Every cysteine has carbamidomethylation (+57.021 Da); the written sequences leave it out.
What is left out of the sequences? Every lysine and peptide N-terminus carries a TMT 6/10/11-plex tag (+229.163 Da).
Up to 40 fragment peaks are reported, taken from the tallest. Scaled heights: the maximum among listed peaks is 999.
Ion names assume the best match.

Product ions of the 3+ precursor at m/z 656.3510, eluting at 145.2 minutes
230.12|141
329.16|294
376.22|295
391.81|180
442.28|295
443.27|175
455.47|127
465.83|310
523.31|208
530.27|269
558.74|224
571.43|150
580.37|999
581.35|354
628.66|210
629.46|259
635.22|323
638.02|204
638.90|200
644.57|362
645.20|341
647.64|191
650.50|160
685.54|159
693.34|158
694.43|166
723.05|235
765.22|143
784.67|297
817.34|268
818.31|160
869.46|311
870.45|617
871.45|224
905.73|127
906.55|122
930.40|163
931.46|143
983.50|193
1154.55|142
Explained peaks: 580.37 y3 or b8++; 465.83 b6++; 376.22 y1; 530.27 b7++; 817.34 b5; 723.05 b11++; 523.31 y2; 638.02 b9++; 694.43 b10++; 930.40 b6; 818.31 b5 isotope; 650.50 prec-H2O+++; 685.54 b10-H2O++; 693.34 y4; 571.43 b8-H2O++; 455.47 y6++
Ranking:
1) LTDEELQTDLGM(+15.99)K (0.99)
Modified residues: oxidation on M12; Theoretical neutral mass: 1966.0335 Da; Matched intensity: 41%; Backbone bonds with an ion: 7 of 12; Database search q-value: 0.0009; Source protein: NAD(+) hydrolase SARM1 (Sarm1, Q6PDS3); Position in protein: 446-458; Species: Mus musculus; Observed mass: 1966.031 Da; Order not shown by the fragments: L1-E5, T8-D9

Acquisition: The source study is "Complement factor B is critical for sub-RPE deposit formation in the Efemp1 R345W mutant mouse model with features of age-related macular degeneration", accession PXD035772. Derived from Mus musculus. Peptides were produced with trypsin as the protease. Instrument: Orbitrap Fusion Lumos, CID. Low-resolution MS/MS; allow 0.5 m/z on fragment masses.